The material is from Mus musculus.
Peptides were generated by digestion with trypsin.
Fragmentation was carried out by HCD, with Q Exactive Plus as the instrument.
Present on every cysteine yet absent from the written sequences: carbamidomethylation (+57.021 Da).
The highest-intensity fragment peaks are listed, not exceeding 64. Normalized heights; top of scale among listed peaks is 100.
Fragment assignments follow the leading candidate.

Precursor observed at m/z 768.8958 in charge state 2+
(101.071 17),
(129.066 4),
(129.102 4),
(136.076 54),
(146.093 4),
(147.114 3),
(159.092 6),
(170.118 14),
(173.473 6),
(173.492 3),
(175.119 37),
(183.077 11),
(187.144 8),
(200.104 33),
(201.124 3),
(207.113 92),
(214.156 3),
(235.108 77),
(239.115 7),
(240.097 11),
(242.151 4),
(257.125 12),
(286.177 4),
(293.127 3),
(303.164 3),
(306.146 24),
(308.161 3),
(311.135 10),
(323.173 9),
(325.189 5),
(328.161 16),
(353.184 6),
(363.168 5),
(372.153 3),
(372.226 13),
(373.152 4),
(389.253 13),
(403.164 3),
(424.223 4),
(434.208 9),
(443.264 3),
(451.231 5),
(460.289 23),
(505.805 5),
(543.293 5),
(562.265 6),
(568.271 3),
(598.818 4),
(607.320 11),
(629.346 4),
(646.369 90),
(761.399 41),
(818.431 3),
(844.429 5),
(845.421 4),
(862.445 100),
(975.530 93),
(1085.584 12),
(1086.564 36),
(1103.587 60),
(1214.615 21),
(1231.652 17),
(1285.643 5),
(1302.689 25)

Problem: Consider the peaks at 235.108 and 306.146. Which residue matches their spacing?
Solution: It works out to 71.038, which fits alanine (A) (residue mass 71.037).

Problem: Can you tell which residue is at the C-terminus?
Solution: Arginine, i.e. R.

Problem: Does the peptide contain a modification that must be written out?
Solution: Yes, specifically hydroxyisobutyrylation on K11.

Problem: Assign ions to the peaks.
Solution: 101.071 immonium Q | 136.076 immonium Y | 159.092 immonium W | 175.119 y_1 | 200.104 internal AQ | 207.113 a_2 | 214.156 internal QL-CO | 235.108 b_2 | 242.151 internal QL | 257.125 internal QQ | 286.177 internal AK(hib) | 306.146 b_3 | 328.161 internal AQQ | 363.168 internal YAQ | 372.226 y_2-NH3 | 373.152 internal DWA | 389.253 y_2 | 403.164 internal TDW | 434.208 b_4 | 443.264 y_3-NH3 | 460.289 y_3 | 543.293 y_8-H2O^2 | 562.265 b_5 | 607.320 y_9-H2O^2 | 629.346 y_4-NH3 | 646.369 y_4 | 761.399 y_5 | 844.429 y_6-H2O | 845.421 y_6-NH3 | 862.445 y_6 | 975.530 y_7 | 1085.584 y_8-H2O | 1086.564 y_8-NH3 | 1103.587 y_8 | 1214.615 y_9-NH3 | 1231.652 y_9 | 1302.689 y_10

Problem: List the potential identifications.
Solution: AYAQQLTDWAK(hib)R, fairly confident

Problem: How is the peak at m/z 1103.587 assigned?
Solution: The peak at m/z 1103.587 is y_8: the last 8 residues (QLTDWAKR), charge 1+.